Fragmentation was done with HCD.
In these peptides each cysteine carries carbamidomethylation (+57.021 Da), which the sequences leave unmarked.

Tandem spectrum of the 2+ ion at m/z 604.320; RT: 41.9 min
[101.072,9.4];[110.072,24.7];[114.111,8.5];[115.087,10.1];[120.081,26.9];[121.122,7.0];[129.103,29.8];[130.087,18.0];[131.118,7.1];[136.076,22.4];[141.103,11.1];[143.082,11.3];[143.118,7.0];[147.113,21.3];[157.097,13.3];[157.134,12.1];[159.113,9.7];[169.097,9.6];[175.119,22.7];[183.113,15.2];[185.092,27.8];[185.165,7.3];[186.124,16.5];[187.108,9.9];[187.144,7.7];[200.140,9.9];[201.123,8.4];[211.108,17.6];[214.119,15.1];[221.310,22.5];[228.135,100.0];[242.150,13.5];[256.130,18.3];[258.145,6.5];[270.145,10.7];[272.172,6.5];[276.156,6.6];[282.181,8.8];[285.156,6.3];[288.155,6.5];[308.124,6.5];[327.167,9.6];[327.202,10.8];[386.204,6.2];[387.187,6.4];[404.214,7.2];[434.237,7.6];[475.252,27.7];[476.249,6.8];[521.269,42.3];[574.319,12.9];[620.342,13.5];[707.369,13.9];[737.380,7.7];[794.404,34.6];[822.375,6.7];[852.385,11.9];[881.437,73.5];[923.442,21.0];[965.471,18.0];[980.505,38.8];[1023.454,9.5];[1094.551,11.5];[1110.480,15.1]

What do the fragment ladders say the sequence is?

At charge 2+, a precursor m/z of 604.320 gives a neutral mass of 1206.625 Da.

Here is the y series, read from the C-terminus and starting from water plus a proton (19.018):
y1 147.113: +128.095 = K
y2 276.156: +129.043 = E
y3 404.214: +128.058 = Q
y4 475.252: +71.038 = A
y5 574.319: +99.067 = V
y6 737.380: +163.061 = Y
y7 794.404: +57.024 = G
y8 881.437: +87.033 = S
y9 980.505: +99.068 = V
y10 1094.551: +114.046 = N
Delta (MH+ - last y): 113.08 = L/I

b series read N-terminus first; origin at a proton (1.007):
b2 228.135: +227.128 = maybe A + R, or L/I + N, or Q + V; order not shown
b3 327.202: +99.067 = V

The assignment is INVSGYVAQEK, and calculation gives its mass as 1206.624 Da. The ladders do not distinguish L from I.

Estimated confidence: 0.99
Annotated peaks: 101.072 [Q immonium], 129.103 [y1-H2O], 130.087 [y1-NH3], 136.076 [Y immonium], 147.113 [y1], 159.113 [int(VS-CO)], 169.097 [int(VS-H2O)], 186.124 [int(NV-CO)], 187.108 [int(VS)], 200.140 [a2], 211.108 [b2-NH3], 214.119 [int(NV)], 228.135 [b2], 258.145 [y2-H2O], 276.156 [y2], 308.124 [int(SGY)], 327.202 [b3], 386.204 [y3-H2O], 387.187 [y3-NH3], 404.214 [y3], 475.252 [y4], 574.319 [y5], 737.380 [y6], 794.404 [y7], 881.437 [y8], 980.505 [y9], 1094.551 [y10]